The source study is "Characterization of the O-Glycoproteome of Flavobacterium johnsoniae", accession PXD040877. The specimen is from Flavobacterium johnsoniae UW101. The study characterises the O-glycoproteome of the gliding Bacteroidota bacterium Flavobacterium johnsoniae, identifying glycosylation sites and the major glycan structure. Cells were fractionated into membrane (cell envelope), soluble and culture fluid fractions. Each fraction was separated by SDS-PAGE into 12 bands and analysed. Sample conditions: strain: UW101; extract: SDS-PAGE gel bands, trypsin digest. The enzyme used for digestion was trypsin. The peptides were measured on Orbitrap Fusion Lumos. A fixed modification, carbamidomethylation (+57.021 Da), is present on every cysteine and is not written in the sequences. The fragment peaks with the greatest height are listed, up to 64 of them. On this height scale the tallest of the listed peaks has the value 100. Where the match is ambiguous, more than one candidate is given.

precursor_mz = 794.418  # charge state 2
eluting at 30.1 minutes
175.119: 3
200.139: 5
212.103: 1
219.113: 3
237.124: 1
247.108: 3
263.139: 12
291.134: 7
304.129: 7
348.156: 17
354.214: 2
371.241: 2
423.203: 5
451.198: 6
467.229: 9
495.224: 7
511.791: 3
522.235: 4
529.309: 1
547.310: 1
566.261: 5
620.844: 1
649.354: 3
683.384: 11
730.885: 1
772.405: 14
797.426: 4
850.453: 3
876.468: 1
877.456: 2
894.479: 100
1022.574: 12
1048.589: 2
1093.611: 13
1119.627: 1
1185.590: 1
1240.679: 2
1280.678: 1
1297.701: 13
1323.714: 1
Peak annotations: y1 175.119, y3 371.241, y5 529.309, y7 683.384, y8 797.426, y9 894.479, y10 1022.574, y10++ 511.791, y11 1093.611, y11++ 547.310, y12 1240.679, y12++ 620.844, y13 1297.701, y13++ 649.354, y14++ 730.885, b2 291.134, b3 348.156, b4 495.224, b5 566.261, y3-NH3 354.214, y9-H2O 876.468, y9-NH3 877.456, y13-NH3 1280.678, a2 263.139, a4 467.229, int AK 200.139, int PN 212.103, int FA 219.113
Ranking:
* (+26.02)-TYGFAKPNPGGTPVR: 0.80